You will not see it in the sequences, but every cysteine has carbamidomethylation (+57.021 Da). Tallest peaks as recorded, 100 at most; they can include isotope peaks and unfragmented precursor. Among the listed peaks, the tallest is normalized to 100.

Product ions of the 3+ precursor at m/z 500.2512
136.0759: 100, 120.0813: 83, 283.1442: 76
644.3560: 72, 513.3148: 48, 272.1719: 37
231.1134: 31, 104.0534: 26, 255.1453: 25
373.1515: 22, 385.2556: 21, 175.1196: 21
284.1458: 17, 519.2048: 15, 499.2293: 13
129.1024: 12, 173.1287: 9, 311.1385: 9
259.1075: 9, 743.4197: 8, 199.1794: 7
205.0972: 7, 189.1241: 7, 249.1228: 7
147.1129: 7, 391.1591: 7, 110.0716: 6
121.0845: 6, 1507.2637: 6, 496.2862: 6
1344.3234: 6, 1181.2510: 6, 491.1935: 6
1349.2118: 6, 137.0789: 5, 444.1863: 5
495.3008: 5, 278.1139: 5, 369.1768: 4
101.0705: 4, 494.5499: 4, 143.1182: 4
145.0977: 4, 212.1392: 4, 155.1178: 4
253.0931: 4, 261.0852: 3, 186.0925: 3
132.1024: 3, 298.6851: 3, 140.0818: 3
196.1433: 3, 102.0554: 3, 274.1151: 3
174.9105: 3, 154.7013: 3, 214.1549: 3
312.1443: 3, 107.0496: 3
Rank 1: EFNYTTVMQIPR 99%
Modified residues: none; Matched intensity: 62%; Cleavages seen: 7 of 11; Protein: Large ribosomal subunit protein uL5 (rplE, S6A979); Residues: 29-40; Order not shown by the fragments: E1-N3, Y4-T6
Peak assignments: 101.0705 = imm. Q | 102.0554 = a(1) | 104.0534 = imm. M | 120.0813 = imm. F | 121.0845 = imm. F+i | 136.0759 = imm. Y | 137.0789 = imm. Y+i | 175.1196 = y(1) | 249.1228 = a(2) | 255.1453 = y(2)-17 | 259.1075 = b(2)-18 | 272.1719 = y(2) | 278.1139 = internal NY | 373.1515 = b(3)-18 | 385.2556 = y(3) | 391.1591 = b(3) | 495.3008 = y(4)-18 | 496.2862 = y(4)-17 | 513.3148 = y(4) | 644.3560 = y(5) | 743.4197 = y(6)

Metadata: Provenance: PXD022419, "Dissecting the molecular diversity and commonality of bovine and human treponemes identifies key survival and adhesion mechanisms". The sample: organism: Treponema pedis; material: cell pellet. Proteins were subjected to digestion with trypsin. For these measurements the instrument was Q Exactive.